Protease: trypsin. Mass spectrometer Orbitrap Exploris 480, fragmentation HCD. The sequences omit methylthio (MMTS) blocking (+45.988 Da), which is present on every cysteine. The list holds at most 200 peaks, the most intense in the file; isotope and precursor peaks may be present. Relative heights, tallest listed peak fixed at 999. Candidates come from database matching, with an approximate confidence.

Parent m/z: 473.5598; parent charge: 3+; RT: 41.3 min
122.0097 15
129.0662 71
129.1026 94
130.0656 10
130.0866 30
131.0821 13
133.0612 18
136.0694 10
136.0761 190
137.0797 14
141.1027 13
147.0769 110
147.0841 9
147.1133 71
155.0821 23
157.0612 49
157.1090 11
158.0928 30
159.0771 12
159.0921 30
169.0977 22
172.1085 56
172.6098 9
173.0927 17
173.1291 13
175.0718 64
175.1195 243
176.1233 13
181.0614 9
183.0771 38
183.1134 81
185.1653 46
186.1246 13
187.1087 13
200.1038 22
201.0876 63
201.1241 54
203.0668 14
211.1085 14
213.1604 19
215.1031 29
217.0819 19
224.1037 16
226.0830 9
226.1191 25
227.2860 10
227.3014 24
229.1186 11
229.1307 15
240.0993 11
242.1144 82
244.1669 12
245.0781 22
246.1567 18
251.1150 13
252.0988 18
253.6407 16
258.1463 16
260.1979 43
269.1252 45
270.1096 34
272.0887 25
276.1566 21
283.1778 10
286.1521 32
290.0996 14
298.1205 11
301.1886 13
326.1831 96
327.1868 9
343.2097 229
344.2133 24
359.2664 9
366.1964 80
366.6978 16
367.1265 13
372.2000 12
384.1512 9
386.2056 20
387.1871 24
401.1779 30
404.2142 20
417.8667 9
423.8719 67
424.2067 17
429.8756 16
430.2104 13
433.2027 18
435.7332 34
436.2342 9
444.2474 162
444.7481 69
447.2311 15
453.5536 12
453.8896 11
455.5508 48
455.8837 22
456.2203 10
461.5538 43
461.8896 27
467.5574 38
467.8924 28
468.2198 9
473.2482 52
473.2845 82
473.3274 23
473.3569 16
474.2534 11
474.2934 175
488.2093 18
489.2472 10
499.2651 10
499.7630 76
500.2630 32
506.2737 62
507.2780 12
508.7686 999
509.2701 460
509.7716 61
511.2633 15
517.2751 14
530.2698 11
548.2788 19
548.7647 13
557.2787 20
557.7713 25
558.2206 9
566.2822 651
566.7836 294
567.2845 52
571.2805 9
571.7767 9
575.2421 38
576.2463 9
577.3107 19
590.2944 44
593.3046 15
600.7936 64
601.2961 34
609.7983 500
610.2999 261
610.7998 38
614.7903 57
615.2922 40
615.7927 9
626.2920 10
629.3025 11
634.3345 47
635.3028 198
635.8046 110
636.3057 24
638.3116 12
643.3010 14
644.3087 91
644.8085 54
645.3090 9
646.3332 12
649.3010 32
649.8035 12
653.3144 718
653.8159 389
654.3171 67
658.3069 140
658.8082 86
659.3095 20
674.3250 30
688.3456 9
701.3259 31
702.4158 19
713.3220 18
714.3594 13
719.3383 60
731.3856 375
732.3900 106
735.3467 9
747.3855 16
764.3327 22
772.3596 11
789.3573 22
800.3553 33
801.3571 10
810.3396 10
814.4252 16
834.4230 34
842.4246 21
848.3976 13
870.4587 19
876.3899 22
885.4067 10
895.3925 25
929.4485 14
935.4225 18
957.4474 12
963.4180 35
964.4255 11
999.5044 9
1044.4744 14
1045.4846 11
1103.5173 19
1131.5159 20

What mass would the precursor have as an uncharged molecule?
By the relation M = (m/z − 1.00728) × 3, M is 1417.658 Da.

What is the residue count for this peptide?
13 residues in total.

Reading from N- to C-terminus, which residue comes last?
That is arginine (R).

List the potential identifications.
#1 (ac)-ASSDERPGAYPAR (confident, 99%)

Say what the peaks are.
[(175.1195, "y1"), (246.1567, "y2"), (343.2097, "y3"), (172.1085, "y3^2"), (506.2737, "y4"), (253.6407, "y4^2"), (577.3107, "y5"), (634.3345, "y6"), (731.3856, "y7"), (366.1964, "y7^2"), (444.2474, "y8^2"), (508.7686, "y9^2"), (566.2822, "y10^2"), (609.7983, "y11^2"), (653.3144, "y12^2"), (201.0876, "b2"), (157.1090, "y1-H2O"), (158.0928, "y1-NH3"), (229.1307, "y2-NH3"), (326.1831, "y3-NH3"), (489.2472, "y4-NH3"), (714.3594, "y7-NH3"), (870.4587, "y8-NH3"), (435.7332, "y8-NH3^2"), (999.5044, "y9-NH3"), (499.7630, "y9-H2O^2"), (557.2787, "y10-H2O^2"), (557.7713, "y10-NH3^2"), (600.7936, "y11-H2O^2"), (644.3087, "y12-H2O^2"), (183.0771, "b2-H2O"), (270.1096, "b3-H2O"), (895.3925, "b9-H2O"), (173.0927, "a2"), (467.5574, "precursor-H2O^3"), (129.0662, "internal-GA"), (141.1027, "internal-PA-CO"), (147.0769, "internal-SS-CO"), (155.0821, "internal-PG"), (157.0612, "internal-SS-H2O"), (169.0977, "internal-PA"), (175.0718, "internal-SS"), (203.0668, "internal-SD"), (217.0819, "internal-DE-CO"), (226.1191, "internal-PGA"), (245.0781, "internal-DE"), (272.0887, "internal-SSD-H2O"), (286.1521, "internal-ER"), (290.0996, "internal-SSD"), (401.1779, "internal-DER"), (488.2093, "internal-SDER"), (136.0761, "imm(Y)"), (137.0797, "imm(Y) 13C"), (172.6098, "y3^2 13C"), (176.1233, "y1 13C"), (327.1868, "y3-NH3 13C"), (344.2133, "y3 13C"), (366.6978, "y7^2 13C"), (436.2342, "y8-NH3^2 13C"), (444.7481, "y8^2 13C"), (467.8924, "precursor-H2O^3 13C"), (500.2630, "y9-H2O^2 13C"), (507.2780, "y4 13C"), (509.2701, "y9^2 13C"), (509.7716, "y9^2 13C2"), (566.7836, "y10^2 13C"), (567.2845, "y10^2 13C2"), (601.2961, "y11-H2O^2 13C"), (610.2999, "y11^2 13C"), (610.7998, "y11^2 13C2"), (644.8085, "y12-H2O^2 13C"), (645.3090, "y12-H2O^2 13C2"), (653.8159, "y12^2 13C"), (654.3171, "y12^2 13C2"), (732.3900, "y7 13C")]

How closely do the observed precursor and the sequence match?
The error is -0.7 ppm, given a calculated m/z of 473.5601.

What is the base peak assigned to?
m/z 508.7686: y9^2, the last 9 residues (ERPGAYPAR), charge 2+.

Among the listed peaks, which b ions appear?
b2.

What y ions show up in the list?
y1, y2, y3, y4, y5, y6, y7, y8, y9, y10, y11 and y12.